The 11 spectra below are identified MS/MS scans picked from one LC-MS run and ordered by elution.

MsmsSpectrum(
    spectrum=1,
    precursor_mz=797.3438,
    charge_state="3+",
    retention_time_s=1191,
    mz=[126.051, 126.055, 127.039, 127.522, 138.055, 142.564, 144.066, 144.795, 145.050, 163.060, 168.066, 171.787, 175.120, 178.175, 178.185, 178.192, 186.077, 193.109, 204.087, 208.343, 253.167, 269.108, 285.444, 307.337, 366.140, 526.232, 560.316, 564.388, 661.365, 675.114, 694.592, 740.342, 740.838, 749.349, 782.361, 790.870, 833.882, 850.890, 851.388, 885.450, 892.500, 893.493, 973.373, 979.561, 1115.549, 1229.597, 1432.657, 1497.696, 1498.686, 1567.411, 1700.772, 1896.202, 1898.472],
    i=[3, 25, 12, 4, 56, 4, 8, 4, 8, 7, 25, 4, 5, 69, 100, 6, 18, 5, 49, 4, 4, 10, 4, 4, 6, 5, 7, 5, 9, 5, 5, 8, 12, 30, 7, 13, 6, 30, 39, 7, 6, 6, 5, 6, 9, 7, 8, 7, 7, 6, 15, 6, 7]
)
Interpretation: HMN[Glycan:HexNAc2Hex3]ETSHTQGSLR
Probability correct: 0.90
Calculated monoisotopic mass: 2388.9962 Da
Explained intensity: 47%
Marked peaks:
y1	175.120
y5	560.316
y6	661.365
y8	885.450
y10	1115.549
y11	1229.597
b2	269.108
b2-H2O²⁺	126.051
ox HexNAc fragment	138.055
ox HexNAc fragment	144.066
ox HexNAc-2H2O	168.066
ox HexNAc-H2O	186.077
ox HexNAc	204.087
ox HexHexNAc	366.140
Y0²⁺	749.349
Y1²⁺	850.890
Y0	1497.696
Y1	1700.772
Y1²⁺+i	851.388

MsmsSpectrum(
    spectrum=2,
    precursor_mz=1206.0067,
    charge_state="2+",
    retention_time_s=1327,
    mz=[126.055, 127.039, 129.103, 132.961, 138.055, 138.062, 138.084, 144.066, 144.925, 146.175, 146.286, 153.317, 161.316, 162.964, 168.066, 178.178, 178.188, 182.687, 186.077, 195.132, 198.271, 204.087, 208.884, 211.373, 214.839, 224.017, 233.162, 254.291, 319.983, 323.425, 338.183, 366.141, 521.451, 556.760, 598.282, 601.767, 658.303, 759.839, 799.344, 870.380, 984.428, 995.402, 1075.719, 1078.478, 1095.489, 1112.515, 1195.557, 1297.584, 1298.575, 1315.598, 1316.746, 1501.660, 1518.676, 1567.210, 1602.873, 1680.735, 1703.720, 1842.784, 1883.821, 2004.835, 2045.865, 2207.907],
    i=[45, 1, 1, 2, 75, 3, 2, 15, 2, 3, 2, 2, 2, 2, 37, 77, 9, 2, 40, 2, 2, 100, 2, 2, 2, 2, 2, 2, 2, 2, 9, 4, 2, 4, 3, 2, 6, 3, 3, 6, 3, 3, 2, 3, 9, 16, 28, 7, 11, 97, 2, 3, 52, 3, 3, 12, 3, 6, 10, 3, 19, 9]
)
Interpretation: KN[Glycan:HexNAc4Hex3]ASNMEYR
Probability correct: 0.90
Calculated monoisotopic mass: 2409.9840 Da
Explained intensity: 63%
Marked peaks:
y2	338.183
y6	799.344
y7	870.380
y8	984.428
ox HexNAc fragment	138.055
ox HexNAc fragment	144.066
ox HexNAc-2H2O	168.066
ox HexNAc-H2O	186.077
ox HexNAc	204.087
ox HexHexNAc	366.141
Y0²⁺	556.760
Y1²⁺	658.303
Y2²⁺	759.839
Y0	1112.515
Y1	1315.598
Y2	1518.676
Y3	1680.735
Y4	1842.784
Y5	2004.835

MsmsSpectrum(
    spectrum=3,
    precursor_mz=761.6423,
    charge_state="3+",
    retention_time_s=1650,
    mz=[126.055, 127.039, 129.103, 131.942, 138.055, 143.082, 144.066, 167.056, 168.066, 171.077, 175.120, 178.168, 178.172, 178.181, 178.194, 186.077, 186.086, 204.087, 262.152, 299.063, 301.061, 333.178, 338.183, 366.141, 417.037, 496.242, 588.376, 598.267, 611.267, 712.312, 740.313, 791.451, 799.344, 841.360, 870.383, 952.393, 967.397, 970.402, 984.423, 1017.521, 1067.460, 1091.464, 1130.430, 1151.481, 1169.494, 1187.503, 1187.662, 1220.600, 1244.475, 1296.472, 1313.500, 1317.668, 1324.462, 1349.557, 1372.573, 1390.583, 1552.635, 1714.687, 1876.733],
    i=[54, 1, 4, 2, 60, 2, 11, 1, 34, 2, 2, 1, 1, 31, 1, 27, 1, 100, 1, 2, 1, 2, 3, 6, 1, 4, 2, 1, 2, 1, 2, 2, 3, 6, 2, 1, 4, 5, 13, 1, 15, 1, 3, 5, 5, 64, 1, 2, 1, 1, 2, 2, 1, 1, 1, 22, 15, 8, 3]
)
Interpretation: NASNMEYR plus an N-glycan near 1298 Da; its composition is open
Probability correct: 0.90
Marked peaks:
y1	175.120
y2	338.183
y4	598.267
y5	712.312
y6	799.344
y7	870.383
b2	186.086
ox HexNAc fragment	138.055
ox HexNAc fragment	144.066
ox HexNAc-2H2O	168.066
ox HexNAc-H2O	186.077
ox HexNAc	204.087
ox HexHexNAc	366.141
Y0	984.423
Y1	1187.503
Y2	1390.583
Y3	1552.635
Y4	1714.687
Y5	1876.733

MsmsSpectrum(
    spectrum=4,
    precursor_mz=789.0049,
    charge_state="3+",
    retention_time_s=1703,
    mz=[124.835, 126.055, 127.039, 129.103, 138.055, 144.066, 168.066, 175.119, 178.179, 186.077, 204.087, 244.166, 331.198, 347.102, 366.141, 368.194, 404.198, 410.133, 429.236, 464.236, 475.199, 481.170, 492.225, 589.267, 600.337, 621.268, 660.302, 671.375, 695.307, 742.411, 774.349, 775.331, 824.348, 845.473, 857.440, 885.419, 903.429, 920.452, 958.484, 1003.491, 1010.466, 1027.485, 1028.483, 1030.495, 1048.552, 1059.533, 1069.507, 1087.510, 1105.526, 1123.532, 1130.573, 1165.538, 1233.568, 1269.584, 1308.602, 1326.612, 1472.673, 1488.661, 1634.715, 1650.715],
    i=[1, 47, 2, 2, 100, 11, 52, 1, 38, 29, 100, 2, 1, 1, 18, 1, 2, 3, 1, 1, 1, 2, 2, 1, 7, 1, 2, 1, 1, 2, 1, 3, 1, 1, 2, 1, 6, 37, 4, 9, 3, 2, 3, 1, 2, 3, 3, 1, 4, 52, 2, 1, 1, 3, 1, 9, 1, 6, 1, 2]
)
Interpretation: LSVEC[Carbamidomethyl]AN[Glycan:HexNAc4Hex3Fuc1]K
Probability correct: 0.90
Calculated monoisotopic mass: 2363.9772 Da
Explained intensity: 72%
Marked peaks:
y4	492.225
y5	621.268
b4	429.236
b5	589.267
b6	660.302
b7	774.349
y1-H2O	129.103
y4-NH3	475.199
ox HexNAc fragment	138.055
ox HexNAc fragment	144.066
ox HexNAc-2H2O	168.066
ox HexNAc-H2O	186.077
ox HexNAc	204.087
ox HexHexNAc	366.141
Y0	920.452
Y1	1123.532
Y1+Fuc	1269.584
Y2	1326.612
Y2+Fuc	1472.673
Y3	1488.661
Y4	1650.715

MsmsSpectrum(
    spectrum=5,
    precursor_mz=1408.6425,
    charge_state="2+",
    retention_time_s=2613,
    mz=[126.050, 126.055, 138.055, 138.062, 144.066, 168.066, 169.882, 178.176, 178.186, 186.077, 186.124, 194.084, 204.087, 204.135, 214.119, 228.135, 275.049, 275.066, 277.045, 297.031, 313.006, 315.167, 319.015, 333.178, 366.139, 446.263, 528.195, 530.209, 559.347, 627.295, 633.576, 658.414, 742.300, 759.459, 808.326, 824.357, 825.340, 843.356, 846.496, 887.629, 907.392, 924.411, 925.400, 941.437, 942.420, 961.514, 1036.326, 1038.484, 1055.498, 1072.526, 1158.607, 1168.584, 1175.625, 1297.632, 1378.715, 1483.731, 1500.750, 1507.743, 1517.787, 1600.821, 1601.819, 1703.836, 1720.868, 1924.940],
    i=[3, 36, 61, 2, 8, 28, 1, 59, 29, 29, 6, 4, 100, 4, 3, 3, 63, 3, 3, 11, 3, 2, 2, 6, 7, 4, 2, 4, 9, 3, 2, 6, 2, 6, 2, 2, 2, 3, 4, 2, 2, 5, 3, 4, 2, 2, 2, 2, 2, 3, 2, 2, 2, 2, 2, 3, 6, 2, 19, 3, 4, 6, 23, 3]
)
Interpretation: NVETNNSTVLIEGK, glycosylated (about 1298 Da of glycan, composition uncertain)
Probability correct: 0.90
Marked peaks:
y2	204.135
y3	333.178
y4	446.263
y5	559.347
y6	658.414
y7	759.459
y8	846.496
y11	1175.625
b2	214.119
b10	1072.526
y11-NH3	1158.607
b7-NH3	742.300
b8-NH3	843.356
b9-H2O	941.437
b9-NH3	942.420
b10-NH3	1055.498
b11-NH3	1168.584
b12-NH3	1297.632
a2	186.124
a3	315.167
ox HexNAc fragment	138.055
ox HexNAc fragment	144.066
ox HexNAc-2H2O	168.066
ox HexNAc-H2O	186.077
ox HexNAc	204.087
ox HexHexNAc	366.139
ox Hex2HexNAc	528.195
Y0	1517.787
Y1	1720.868

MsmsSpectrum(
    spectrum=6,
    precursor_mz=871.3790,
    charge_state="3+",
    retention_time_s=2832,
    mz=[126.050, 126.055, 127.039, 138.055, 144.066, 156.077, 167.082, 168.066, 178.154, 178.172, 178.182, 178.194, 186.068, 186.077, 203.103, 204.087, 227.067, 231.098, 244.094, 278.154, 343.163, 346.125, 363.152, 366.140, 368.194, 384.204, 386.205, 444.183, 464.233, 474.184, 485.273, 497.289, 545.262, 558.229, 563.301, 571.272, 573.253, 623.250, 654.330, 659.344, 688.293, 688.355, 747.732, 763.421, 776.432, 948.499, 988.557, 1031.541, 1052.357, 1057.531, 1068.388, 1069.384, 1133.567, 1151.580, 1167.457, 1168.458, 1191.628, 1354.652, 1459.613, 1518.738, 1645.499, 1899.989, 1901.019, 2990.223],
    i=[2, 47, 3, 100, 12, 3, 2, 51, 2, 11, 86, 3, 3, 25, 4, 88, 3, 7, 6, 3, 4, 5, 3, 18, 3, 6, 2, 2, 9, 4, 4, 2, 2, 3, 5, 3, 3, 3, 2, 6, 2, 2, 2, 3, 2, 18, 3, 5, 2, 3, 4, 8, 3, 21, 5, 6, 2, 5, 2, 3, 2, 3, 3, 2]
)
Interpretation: N[Glycan:HexNAc5Hex4]ATVVWMK
Probability correct: 0.90
Calculated monoisotopic mass: 2611.0980 Da
Explained intensity: 56%
Marked peaks:
y2	278.154
y3	464.233
y4	563.301
y6	763.421
b4	386.205
b5	485.273
b4-H2O	368.194
b6-NH3	654.330
ox HexNAc fragment	138.055
ox HexNAc fragment	144.066
ox HexNAc-2H2O	168.066
ox HexNAc-H2O	186.077
ox HexNAc	204.087
ox HexHexNAc	366.140
Y0	948.499
Y1	1151.580
Y2	1354.652

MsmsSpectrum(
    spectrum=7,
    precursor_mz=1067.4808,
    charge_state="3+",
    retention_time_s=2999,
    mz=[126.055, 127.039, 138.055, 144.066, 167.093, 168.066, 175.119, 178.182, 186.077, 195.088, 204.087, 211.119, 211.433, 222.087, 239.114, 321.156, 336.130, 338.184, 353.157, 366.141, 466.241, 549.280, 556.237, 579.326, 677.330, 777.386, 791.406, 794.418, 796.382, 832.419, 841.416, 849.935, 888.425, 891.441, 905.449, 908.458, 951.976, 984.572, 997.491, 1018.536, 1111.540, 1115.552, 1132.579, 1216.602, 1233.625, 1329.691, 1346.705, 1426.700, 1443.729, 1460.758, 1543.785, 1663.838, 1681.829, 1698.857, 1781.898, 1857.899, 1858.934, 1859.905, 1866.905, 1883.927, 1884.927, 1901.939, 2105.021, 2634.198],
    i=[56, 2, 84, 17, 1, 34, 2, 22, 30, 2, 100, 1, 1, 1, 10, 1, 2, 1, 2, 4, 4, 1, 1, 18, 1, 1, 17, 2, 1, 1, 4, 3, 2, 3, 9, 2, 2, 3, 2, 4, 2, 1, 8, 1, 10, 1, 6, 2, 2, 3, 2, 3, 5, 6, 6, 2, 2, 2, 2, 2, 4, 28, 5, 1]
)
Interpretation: THN[Glycan:HexNAc5Hex3]LTNLNPDLQYR
Probability correct: 0.90
Calculated monoisotopic mass: 3199.4039 Da
Explained intensity: 77%
Marked peaks:
y1	175.119
y2	338.184
y4	579.326
y6	791.406
y7	905.449
y8	1018.536
y9	1132.579
y11	1346.705
y12	1460.758
b2	239.114
b3	353.157
b4	466.241
b7	794.418
b8	908.458
b11	1233.625
y2-NH3	321.156
y5-NH3	677.330
y7-NH3	888.425
y9-NH3	1115.552
y11-NH3	1329.691
y12-NH3	1443.729
b3-NH3	336.130
b5-H2O	549.280
b7-NH3	777.386
b8-NH3	891.441
b11-NH3	1216.602
a2	211.119
ox HexNAc fragment	138.055
ox HexNAc fragment	144.066
ox HexNAc-2H2O	168.066
ox HexNAc-H2O	186.077
ox HexNAc	204.087
ox HexHexNAc	366.141
Y0²⁺	849.935
Y0	1698.857
Y1	1901.939
Y2	2105.021

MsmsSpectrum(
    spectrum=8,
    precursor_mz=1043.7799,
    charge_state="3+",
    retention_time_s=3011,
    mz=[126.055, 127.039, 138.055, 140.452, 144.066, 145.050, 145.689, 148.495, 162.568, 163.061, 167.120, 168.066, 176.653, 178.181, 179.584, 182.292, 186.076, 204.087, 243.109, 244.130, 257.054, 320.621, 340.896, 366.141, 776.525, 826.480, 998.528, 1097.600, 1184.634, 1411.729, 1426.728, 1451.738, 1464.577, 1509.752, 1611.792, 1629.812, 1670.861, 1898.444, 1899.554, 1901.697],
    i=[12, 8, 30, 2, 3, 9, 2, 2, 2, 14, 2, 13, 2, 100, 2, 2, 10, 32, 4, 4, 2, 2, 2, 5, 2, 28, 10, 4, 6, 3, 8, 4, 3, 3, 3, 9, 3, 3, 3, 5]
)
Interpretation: N[Glycan:HexNAc2Hex8]QSVGDPNVDLIR
Probability correct: 0.90
Calculated monoisotopic mass: 3128.3025 Da
Explained intensity: 46%
Marked peaks:
y7	826.480
y9	998.528
y10	1097.600
y11	1184.634
b2	243.109
ox HexNAc fragment	138.055
ox HexNAc fragment	144.066
ox HexNAc-2H2O	168.066
ox HexNAc-H2O	186.076
ox HexNAc	204.087
ox HexHexNAc	366.141
Y0	1426.728
Y1	1629.812
SVG internal	244.130

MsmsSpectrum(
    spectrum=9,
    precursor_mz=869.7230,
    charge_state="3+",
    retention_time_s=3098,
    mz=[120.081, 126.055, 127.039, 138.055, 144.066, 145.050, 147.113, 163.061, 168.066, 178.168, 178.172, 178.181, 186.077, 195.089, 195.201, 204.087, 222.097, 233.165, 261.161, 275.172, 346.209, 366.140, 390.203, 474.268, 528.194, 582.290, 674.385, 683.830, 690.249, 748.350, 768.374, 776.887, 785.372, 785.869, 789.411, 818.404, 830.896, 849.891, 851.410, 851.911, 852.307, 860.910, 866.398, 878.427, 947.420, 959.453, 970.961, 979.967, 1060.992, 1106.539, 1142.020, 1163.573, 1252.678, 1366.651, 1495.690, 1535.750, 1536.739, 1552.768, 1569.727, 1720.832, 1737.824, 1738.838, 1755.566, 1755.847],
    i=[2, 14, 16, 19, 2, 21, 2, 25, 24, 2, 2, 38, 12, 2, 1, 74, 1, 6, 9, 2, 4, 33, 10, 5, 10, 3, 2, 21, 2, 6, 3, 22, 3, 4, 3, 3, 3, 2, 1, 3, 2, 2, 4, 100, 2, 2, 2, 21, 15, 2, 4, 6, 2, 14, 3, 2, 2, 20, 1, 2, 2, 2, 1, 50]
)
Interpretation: FLEPYNDSIQAQK, glycosylated (about 1054 Da of glycan, composition uncertain)
Probability correct: 0.90
Marked peaks:
y1	147.113
y2	275.172
y3	346.209
y4	474.268
y6	674.385
y7	789.411
y10	1163.573
y10²⁺	582.290
b2	261.161
b3	390.203
a2	233.165
ox HexNAc fragment	138.055
ox HexNAc fragment	144.066
ox HexNAc-2H2O	168.066
ox HexNAc-H2O	186.077
ox HexNAc	204.087
ox HexHexNAc	366.140
ox Hex2HexNAc	528.194
Y0²⁺	776.887
Y1²⁺	878.427
Y2²⁺	979.967
Y3²⁺	1060.992
Y4²⁺	1142.020
Y0	1552.768
Y1	1755.847
immonium F	120.081

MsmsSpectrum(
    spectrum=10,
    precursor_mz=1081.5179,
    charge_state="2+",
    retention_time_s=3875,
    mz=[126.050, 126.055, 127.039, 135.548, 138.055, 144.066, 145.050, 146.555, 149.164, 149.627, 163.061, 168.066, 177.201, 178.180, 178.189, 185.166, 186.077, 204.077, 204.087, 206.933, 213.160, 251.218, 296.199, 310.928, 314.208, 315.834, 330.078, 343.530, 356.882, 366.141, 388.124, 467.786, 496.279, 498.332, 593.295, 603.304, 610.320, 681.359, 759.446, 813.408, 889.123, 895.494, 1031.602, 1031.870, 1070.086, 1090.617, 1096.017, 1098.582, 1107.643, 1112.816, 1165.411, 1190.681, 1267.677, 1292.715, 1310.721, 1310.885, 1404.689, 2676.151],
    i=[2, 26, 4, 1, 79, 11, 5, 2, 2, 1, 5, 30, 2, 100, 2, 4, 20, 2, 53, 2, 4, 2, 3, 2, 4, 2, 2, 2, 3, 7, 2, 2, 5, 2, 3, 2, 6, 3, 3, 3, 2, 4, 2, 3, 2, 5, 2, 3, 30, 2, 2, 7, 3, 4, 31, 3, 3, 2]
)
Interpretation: VLTLANFTTK, glycosylated (about 1054 Da of glycan, composition uncertain)
Probability correct: 0.90
Marked peaks:
y4	496.279
y5	610.320
y6	681.359
y8	895.494
b2	213.160
b3	314.208
b5	498.332
b7	759.446
y5-NH3	593.295
b3-H2O	296.199
a2	185.166
ox HexNAc fragment	138.055
ox HexNAc fragment	144.066
ox HexNAc-2H2O	168.066
ox HexNAc-H2O	186.077
ox HexNAc	204.087
ox HexHexNAc	366.141
Y0	1107.643
Y1	1310.721

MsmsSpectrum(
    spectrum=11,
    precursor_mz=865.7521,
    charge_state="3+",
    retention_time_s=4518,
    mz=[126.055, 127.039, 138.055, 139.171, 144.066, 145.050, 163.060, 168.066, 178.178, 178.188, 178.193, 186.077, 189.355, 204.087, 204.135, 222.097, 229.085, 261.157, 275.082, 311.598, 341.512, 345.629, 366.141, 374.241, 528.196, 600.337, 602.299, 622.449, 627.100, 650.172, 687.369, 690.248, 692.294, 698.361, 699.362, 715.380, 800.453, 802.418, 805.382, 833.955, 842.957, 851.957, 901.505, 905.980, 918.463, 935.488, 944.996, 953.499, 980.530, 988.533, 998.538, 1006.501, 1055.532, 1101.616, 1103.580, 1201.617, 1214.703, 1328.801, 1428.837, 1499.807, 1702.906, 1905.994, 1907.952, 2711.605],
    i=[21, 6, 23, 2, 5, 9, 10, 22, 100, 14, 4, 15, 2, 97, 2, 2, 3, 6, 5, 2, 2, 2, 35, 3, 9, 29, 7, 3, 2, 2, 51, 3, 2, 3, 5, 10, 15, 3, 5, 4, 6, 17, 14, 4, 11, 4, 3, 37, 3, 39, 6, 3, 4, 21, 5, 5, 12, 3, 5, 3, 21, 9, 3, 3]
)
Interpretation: NC[Carbamidomethyl]TLLLSTLSPELGGK, glycosylated (about 892 Da of glycan, composition uncertain)
Probability correct: 0.90
Marked peaks:
y2	204.135
y3	261.157
y4	374.241
y6	600.337
y7	687.369
y8	800.453
y9	901.505
y10	988.533
y11	1101.616
y12	1214.703
y14	1428.837
b2	275.082
b5	602.299
b6	715.380
b7	802.418
b10	1103.580
b6-NH3	698.361
b9-H2O	998.538
ox HexNAc fragment	138.055
ox HexNAc fragment	144.066
ox HexNAc-2H2O	168.066
ox HexNAc-H2O	186.077
ox HexNAc	204.087
ox HexHexNAc	366.141
ox Hex2HexNAc	528.196
Y0²⁺	851.957
Y1²⁺	953.499
Y0	1702.906
Y1	1905.994

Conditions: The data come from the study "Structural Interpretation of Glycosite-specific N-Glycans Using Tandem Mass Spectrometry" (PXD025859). Sample conditions: organism: Mus musculus; material: brain; treatment: fucosidase. Proteins were digested with trypsin. Run on Orbitrap Fusion Lumos, fragmented with HCD.